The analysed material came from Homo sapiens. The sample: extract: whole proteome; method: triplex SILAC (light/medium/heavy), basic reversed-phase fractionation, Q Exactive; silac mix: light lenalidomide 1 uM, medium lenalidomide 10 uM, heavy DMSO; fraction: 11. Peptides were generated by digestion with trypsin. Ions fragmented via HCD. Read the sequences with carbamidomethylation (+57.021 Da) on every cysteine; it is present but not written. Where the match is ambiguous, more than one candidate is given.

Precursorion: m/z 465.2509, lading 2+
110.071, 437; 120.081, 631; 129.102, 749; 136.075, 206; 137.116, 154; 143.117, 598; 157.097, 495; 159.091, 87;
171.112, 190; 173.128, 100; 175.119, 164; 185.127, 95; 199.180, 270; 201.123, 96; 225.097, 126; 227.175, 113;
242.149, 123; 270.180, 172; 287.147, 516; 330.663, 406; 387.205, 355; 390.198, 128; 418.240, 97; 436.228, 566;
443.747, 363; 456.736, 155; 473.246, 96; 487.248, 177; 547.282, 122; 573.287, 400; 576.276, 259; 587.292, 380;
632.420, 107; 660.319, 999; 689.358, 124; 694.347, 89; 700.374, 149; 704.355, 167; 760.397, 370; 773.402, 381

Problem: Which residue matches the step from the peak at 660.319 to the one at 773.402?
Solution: They sit 113.083 apart, and that matches leucine or isoleucine (L/I) (residue mass 113.084).

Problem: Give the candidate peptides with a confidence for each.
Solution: (+43.01)-ILSHGGFR (99%)

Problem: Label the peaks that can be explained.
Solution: 175.12 (y(1)), 436.23 (y(4)), 573.29 (y(5)), 287.15 (y(5) 2+), 660.32 (y(6)), 330.66 (y(6) 2+), 773.40 (y(7)), 387.21 (y(7) 2+), 157.10 (b(1)), 270.18 (b(2)), 129.10 (a(1)), 456.74 (precursor-NH3 2+), 173.13 (int(LS-CO)), 201.12 (int(LS)), 225.10 (int(SH)), 110.07 (immonium H), 120.08 (immonium F)

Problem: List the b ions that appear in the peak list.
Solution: b1 and b2.

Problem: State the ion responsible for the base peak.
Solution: At m/z 660.319: y(6), corresponding to the last 6 residues (SHGGFR), charge 1+.